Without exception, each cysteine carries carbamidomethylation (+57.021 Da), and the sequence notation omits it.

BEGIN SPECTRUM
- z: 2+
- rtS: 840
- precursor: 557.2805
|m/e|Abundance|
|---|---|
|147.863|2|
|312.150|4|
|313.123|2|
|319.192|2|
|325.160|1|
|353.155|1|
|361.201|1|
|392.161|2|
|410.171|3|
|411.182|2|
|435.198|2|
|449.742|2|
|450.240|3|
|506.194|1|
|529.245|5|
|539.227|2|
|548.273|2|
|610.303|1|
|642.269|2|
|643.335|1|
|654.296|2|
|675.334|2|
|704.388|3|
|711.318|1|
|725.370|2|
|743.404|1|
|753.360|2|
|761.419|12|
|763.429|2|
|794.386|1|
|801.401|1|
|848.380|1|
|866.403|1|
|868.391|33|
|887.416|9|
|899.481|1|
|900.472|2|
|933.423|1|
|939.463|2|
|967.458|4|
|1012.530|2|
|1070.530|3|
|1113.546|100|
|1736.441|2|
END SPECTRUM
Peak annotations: y3 +DVK 361.201, y6 +FPV 704.388, y7 +G 761.419, y8^2 +H 449.742, y10 +GG 1012.530, b4 353.155, b5 +G 410.171, b7 +FP 654.296, b8 +V 753.360, b9 +D 868.391, b10 +V 967.458, y7-18 743.404, b5-18 392.161, b6-18 539.227, a4 325.160, a8 725.370, a10 939.463, precursor-18^2 548.273
Possible peptides:
1. TGGHGFPVDVK (0.99)
PTMs: none
Calculated mass: 1112.5615 Da
Mass error: -13.5 ppm
Bonds covered: 8 of 10
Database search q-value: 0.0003
Source protein: Peroxisomal hydratase-dehydrogenase-epimerase (PDIGIT_LOCUS10163, A0A9W4XTI1)
Location: 547-557
Taxon: Periconia digitata
Neutral mass: 1112.546 Da

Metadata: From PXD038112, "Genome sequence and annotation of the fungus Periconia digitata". Source organism: Periconia digitata. Conditions of this sample: strain: Y3 (CNCM I-4278); material: mycelium. The enzyme used for digestion was trypsin. Acquisition instrument: timsTOF Pro.